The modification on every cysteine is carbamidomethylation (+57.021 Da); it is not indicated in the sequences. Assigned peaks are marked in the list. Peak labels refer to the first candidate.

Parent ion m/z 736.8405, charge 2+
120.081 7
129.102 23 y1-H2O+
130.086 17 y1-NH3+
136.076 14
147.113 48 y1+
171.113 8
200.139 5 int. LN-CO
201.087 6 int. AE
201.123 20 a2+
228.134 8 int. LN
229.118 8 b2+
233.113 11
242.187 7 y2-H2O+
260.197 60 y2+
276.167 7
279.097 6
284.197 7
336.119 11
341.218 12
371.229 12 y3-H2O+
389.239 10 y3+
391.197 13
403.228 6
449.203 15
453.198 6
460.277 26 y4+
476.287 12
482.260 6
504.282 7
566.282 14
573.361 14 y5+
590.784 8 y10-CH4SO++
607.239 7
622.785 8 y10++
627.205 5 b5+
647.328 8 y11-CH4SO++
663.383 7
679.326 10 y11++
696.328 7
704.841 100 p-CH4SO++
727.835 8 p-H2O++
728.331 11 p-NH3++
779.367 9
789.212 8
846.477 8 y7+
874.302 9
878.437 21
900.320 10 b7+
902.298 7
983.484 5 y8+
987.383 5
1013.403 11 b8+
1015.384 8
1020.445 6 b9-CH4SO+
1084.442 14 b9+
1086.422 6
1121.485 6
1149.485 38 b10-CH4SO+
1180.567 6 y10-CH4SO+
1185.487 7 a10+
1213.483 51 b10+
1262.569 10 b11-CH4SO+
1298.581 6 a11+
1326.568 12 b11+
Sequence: DLNM[Oxidation]DCIIAEIK and a sodium ion in place of a proton (+21.982 Da), position not fixed by the fragments - 0.90
Precursor neutral mass: 1471.666 Da

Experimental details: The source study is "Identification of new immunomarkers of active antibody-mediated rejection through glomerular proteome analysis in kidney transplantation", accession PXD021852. Sampled organism(s): Homo sapiens. Sample details: material: laser-microdissected glomeruli from FFPE kidney allograft biopsy. The protease here was trypsin. The experiment used Orbitrap Fusion Lumos as its mass spectrometer.